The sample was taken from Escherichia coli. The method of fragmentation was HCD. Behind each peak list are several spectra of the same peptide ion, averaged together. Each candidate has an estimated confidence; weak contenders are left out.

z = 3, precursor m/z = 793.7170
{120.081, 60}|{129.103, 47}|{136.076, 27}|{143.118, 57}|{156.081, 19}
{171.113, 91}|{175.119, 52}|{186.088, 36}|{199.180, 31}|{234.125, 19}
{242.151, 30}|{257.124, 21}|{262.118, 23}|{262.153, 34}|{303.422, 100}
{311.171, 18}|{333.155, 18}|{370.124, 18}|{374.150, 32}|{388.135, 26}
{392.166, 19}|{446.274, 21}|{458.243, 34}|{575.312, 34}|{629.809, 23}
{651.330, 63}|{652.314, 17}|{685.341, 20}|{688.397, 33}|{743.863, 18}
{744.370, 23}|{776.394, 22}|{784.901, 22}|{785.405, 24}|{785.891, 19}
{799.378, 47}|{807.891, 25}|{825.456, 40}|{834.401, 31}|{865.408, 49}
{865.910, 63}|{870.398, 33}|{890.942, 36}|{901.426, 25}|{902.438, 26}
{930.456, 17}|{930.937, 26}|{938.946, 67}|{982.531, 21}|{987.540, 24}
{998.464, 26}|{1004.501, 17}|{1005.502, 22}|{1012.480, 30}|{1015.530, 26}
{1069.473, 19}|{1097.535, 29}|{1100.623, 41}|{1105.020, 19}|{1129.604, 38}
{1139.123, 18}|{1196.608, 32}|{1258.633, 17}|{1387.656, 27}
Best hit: VAANFFDQVENEW(kyn)HLEAISR
Confidence: confident
Mods: oxidation to kynurenine on W13 | Monoisotopic mass: 2378.1291 Da | Explained intensity: 49% | Backbone bonds with an ion: 16 of 19 | Species: Escherichia coli
Explained peaks:
| m/z | ion |
|---|---|
| 120.081 | immonium F |
| 143.118 | a2 |
| 171.113 | b2 |
| 175.119 | y1 |
| 186.088 | int(AN) |
| 234.125 | int(NF-CO) |
| 242.151 | b3 |
| 257.124 | int(AAN) |
| 262.118 | int(NF) |
| 262.153 | y2 |
| 333.155 | int(ANF) |
| 446.274 | y4 |
| 575.312 | y5 |
| 629.809 | y10++ |
| 688.397 | y6 |
| 743.863 | y12++ |
| 744.370 | y12++ iso1 |
| 799.378 | y13-NH3++ |
| 807.891 | y13++ |
| 825.456 | y7 |
| 865.408 | y14++ |
| 865.910 | y14++ iso1 |
| 938.946 | y15++ |
| 1012.480 | y16++ |
| 1015.530 | y8 |
| 1105.020 | y18++ |
| 1258.633 | y10 |
| 1387.656 | y11 |